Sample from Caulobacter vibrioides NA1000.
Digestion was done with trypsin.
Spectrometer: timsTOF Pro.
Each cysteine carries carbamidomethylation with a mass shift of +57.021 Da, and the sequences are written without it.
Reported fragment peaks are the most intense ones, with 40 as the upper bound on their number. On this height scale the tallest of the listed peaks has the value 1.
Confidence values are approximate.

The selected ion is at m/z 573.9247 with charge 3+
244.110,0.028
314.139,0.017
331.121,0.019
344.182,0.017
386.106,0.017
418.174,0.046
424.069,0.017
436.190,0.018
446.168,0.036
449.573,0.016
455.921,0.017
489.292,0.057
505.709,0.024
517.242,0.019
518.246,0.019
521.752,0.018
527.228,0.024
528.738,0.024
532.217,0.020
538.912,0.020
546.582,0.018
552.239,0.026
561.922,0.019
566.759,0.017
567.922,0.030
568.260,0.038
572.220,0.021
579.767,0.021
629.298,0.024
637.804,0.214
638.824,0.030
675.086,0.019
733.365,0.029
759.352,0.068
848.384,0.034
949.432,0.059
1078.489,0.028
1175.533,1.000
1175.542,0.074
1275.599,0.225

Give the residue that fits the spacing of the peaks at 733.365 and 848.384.
The peaks are 115.019 apart, matching aspartate (D) with residue mass 115.027.

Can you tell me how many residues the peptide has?
Peptide length = 14 residues.

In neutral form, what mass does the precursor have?
The calculation (m/z − 1.00728) × 3 returns 1718.752 Da.

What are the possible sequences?
DSGWVPETDEDKWR
Est. probability: 99%

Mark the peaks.
418.174 [a4], 446.168 [b4], 489.292 [y3], 527.228 [b5-H2O], 567.922 [prec-H2O³⁺], 568.260 [prec-NH3³⁺], 572.220 [int(PETDE)], 579.767 [y9-NH3²⁺], 629.298 [y10-NH3²⁺], 637.804 [y10²⁺], 733.365 [y5], 759.352 [y12²⁺], 848.384 [y6], 949.432 [y7], 1078.489 [y8], 1175.533 [y9]

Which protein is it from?
3-oxoacyl-[acyl-carrier-protein] synthase 2 (CCNA_01750, A0A0H3CA77), residues 100 to 113.

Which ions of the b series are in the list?
b4.

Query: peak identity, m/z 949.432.
The annotation at m/z 949.432 is y7, which stands for the last 7 residues (TDEDKWR), charge 1+.

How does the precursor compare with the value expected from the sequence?
The mass error is -0.8 ppm, as the calculated m/z is 573.9252.